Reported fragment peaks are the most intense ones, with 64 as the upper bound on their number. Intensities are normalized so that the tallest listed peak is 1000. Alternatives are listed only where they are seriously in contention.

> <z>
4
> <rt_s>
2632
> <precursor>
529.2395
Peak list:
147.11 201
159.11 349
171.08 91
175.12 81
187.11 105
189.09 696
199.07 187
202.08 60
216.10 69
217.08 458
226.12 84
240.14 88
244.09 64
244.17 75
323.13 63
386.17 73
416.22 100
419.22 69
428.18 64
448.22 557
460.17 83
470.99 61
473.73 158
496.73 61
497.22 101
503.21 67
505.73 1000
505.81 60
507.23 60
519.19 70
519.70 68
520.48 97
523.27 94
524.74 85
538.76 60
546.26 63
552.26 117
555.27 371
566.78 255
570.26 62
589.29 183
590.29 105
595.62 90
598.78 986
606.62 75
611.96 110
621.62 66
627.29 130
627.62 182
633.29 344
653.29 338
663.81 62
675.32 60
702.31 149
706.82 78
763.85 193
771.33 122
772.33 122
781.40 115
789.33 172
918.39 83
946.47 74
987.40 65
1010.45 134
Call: DTNEKNSESVDNKSM[+15.9949]GSQK
Confidence: very strong, 99%
Calculated mass: 2112.9230 Da
Matched intensity: 78%
Bonds covered: 13 of 18
Source protein: 5'-3' exoribonuclease 1 (XRN1, P22147)
Location: 1294-1312
Measured neutral mass: 2112.929 Da
What each peak is:
y9(2+) 505.73
y11(2+) 598.78
a2 189.09
y8(2+) 448.22
b2 217.08
y10(2+) 555.27
internal-SV-CO 159.11
y17(3+) 633.29
y6 653.29
y11-CH4SO(2+) 566.78
y1 147.11
y14(2+) 763.85
b2-H2O 199.07
b7 789.33
y9-CH4SO(2+) 473.73
b6 702.31
y9 1010.45
b7-H2O 771.33
y15(3+) 552.26
y7 781.40
internal-SV 187.11
y9-NH3(2+) 497.22
y8-CH4SO(2+) 416.22
parent-H2O(4+) 524.74
b4 460.17
b8 918.39
y13(2+) 706.82
y9-CH4SO 946.47
b7-H2O(2+) 386.17
internal-TN 216.10
y4 419.22
b9(2+) 503.21
b9-H2O 987.40
internal-NE 244.09
y10-H2O(2+) 546.26
b5-H2O 570.26
y9-H2O(2+) 496.73
internal-NS 202.08

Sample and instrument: Sample origin: Saccharomyces cerevisiae. Sample details: treatment: anti-FLAG pull-down (bait Xrn1-FLAG); extract: SDS-PAGE in-gel tryptic digest. The protease used was trypsin. Spectra were acquired by HCD fragmentation; the instrument was Q Exactive.